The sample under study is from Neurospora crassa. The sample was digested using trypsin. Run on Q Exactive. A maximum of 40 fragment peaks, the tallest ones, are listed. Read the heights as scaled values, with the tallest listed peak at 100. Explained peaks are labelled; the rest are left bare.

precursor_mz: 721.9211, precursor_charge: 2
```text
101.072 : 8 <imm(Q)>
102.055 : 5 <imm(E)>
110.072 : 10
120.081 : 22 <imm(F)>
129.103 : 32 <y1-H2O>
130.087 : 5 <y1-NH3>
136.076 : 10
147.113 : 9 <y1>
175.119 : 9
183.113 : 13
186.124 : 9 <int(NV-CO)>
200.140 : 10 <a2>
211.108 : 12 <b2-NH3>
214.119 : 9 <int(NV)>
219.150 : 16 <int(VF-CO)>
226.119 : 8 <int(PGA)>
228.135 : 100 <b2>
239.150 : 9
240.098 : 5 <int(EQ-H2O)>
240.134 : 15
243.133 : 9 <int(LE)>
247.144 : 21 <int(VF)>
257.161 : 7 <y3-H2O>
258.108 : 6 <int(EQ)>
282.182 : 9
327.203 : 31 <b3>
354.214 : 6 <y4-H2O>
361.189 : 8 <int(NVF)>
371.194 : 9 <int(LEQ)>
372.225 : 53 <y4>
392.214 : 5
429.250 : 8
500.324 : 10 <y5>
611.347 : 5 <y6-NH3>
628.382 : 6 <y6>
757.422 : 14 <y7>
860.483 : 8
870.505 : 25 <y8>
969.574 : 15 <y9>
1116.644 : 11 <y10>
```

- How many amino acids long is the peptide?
  13 residues in total.

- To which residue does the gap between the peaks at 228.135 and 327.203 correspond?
  The gap equals 99.068 and corresponds to valine (V), which has a residue mass of 99.068.

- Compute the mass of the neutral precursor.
  Computed: 1441.828 Da. Method: (m/z − 1.00728) × 2.

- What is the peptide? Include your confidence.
  LNVFVLEQKPGAK (99%)

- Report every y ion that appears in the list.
  y1, y4, y5, y6, y7, y8, y9 and y10.